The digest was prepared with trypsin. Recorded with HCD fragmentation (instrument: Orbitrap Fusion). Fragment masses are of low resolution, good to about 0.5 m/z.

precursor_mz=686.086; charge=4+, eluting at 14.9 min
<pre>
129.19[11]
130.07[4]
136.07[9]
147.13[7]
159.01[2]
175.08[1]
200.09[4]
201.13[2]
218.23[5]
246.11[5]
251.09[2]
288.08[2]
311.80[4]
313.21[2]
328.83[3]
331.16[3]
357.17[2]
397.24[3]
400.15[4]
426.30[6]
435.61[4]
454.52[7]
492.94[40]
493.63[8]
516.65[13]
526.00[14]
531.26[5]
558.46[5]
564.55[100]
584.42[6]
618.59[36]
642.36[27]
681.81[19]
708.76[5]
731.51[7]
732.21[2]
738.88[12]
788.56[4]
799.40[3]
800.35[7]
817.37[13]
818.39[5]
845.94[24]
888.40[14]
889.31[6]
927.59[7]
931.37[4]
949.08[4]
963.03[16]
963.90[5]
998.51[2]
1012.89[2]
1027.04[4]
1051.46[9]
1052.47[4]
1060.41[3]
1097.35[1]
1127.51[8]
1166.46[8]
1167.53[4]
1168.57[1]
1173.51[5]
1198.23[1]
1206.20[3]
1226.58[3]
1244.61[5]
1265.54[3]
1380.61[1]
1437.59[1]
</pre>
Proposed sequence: RK[Acetyl]AEEHISSSHGDVDYAQASAELAK (0.65); or [Acetyl]-RKAEEHISSSHGDVDYAQASAELAK (0.15); or another sequence or form (0.20)
These differ only in where the modification sits.
Measured neutral mass: 2740.315 Da
Annotation under the best match:
129.19 a1 or y1-H2O
136.07 Y immonium
147.13 y1
218.23 y2
313.21 y3-H2O
331.16 y3
397.24 b6++
492.94 b13+++
531.26 y5
564.55 b15+++
618.59 b16+++
642.36 b17+++
738.88 b13++
788.56 b14++
799.40 y8-H2O
800.35 y8-NH3
817.37 y8
818.39 y8 isotope
845.94 b15++
888.40 y9
927.59 b16++
963.03 b17++
1027.04 b18++
1051.46 y10
1166.46 y11
1167.53 b10
1168.57 b10 isotope
1206.20 b22++
1265.54 y12
1380.61 y13
1437.59 y14